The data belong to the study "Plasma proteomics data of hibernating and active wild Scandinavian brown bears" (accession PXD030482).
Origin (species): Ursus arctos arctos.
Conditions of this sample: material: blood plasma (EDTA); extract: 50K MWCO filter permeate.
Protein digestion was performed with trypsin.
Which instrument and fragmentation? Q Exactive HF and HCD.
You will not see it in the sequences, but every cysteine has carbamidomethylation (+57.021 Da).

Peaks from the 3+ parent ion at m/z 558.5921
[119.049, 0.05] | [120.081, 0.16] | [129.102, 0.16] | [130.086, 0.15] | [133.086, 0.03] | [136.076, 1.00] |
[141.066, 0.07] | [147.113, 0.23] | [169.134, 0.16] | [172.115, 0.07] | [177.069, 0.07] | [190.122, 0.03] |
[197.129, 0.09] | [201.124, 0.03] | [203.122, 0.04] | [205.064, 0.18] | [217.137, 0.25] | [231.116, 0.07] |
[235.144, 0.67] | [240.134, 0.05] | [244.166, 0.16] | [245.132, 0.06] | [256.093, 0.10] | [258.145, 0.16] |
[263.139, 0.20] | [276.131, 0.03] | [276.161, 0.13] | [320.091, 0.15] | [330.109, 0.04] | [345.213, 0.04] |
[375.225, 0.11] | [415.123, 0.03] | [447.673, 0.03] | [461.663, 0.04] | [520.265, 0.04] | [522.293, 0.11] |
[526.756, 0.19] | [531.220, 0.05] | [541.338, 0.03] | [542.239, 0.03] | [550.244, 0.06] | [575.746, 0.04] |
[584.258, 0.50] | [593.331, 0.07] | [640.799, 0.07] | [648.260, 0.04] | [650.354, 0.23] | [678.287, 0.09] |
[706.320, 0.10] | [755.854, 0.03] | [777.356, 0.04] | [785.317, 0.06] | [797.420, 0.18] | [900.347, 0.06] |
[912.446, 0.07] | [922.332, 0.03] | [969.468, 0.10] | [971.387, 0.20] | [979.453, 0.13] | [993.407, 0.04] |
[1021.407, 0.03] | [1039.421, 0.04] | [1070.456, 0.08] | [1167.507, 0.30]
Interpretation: YVMLPVADQDNCVK + a sodium ion in place of a proton (+21.982 Da) (site open)
Match probability: 90%
Ion assignments:
[119.049, 0.05] none | [120.081, 0.16] none | [129.102, 0.16] y1-18 | [130.086, 0.15] y1-17 | [133.086, 0.03] none | [136.076, 1.00] imm Y |
[141.066, 0.07] none | [147.113, 0.23] y1 | [169.134, 0.16] internal-PV-28 | [172.115, 0.07] none | [177.069, 0.07] none | [190.122, 0.03] none |
[197.129, 0.09] internal-PV | [201.124, 0.03] none | [203.122, 0.04] internal-VM-28 | [205.064, 0.18] none | [217.137, 0.25] none | [231.116, 0.07] internal-VM |
[235.144, 0.67] a2 | [240.134, 0.05] none | [244.166, 0.16] none | [245.132, 0.06] b2-18 | [256.093, 0.10] none | [258.145, 0.16] none |
[263.139, 0.20] b2 | [276.131, 0.03] none | [276.161, 0.13] none | [320.091, 0.15] none | [330.109, 0.04] none | [345.213, 0.04] none |
[375.225, 0.11] none | [415.123, 0.03] none | [447.673, 0.03] none | [461.663, 0.04] none | [520.265, 0.04] none | [522.293, 0.11] none |
[526.756, 0.19] none | [531.220, 0.05] none | [541.338, 0.03] none | [542.239, 0.03] none | [550.244, 0.06] none | [575.746, 0.04] y10-17(2+) |
[584.258, 0.50] y10(2+) | [593.331, 0.07] none | [640.799, 0.07] y11(2+) | [648.260, 0.04] internal-PVADQD(na) | [650.354, 0.23] none | [678.287, 0.09] none |
[706.320, 0.10] y12(2+) | [755.854, 0.03] y13(2+) | [777.356, 0.04] none | [785.317, 0.06] y6 | [797.420, 0.18] none | [900.347, 0.06] y7 |
[912.446, 0.07] none | [922.332, 0.03] none | [969.468, 0.10] none | [971.387, 0.20] y8 | [979.453, 0.13] none | [993.407, 0.04] none |
[1021.407, 0.03] none | [1039.421, 0.04] none | [1070.456, 0.08] y9 | [1167.507, 0.30] y10